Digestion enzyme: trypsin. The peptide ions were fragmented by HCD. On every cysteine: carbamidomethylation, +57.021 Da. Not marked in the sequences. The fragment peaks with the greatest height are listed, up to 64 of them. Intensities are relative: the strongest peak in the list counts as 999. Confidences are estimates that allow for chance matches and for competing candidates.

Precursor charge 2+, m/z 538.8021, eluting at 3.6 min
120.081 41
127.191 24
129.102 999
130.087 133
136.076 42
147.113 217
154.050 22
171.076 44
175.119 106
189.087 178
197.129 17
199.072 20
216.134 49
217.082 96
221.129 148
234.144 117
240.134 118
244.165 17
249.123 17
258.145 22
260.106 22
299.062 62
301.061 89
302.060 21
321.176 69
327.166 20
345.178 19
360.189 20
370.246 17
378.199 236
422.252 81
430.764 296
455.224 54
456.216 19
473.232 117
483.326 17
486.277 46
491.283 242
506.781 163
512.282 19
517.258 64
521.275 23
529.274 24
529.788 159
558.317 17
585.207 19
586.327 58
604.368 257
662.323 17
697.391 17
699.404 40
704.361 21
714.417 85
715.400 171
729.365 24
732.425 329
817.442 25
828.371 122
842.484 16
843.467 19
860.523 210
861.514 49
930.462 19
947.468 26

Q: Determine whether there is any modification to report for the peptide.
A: No, there is none to report.

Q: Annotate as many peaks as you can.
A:
147.113	y1 +K
234.144	y2 +S
321.176	y3 +S
378.199	y4 +G
491.283	y5 +L
604.368	y6 +I
732.425	y7 +Q
860.523	y8 +K
430.764	y8 2+
217.082	b2 +SE
345.178	b3 +K
473.232	b4 +Q
699.404	b6 +IL
129.102	y1-H2O
130.087	y1-NH3
216.134	y2-H2O
360.189	y4-H2O
714.417	y7-H2O
715.400	y7-NH3
422.252	y8-NH3 2+
486.277	y9-H2O 2+
199.072	b2-H2O
327.166	b3-H2O
455.224	b4-H2O
189.087	a2
240.134	int EK-H2O
258.145	int EK
370.246	int KQI
483.326	int KQIL

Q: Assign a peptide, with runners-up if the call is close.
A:
1) SEKQILGSSK [firm, 99%]

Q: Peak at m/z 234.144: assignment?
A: m/z 234.144: y2, the last 2 residues (SK), charge 1+.

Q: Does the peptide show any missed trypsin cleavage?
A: Missed after K3; count 1.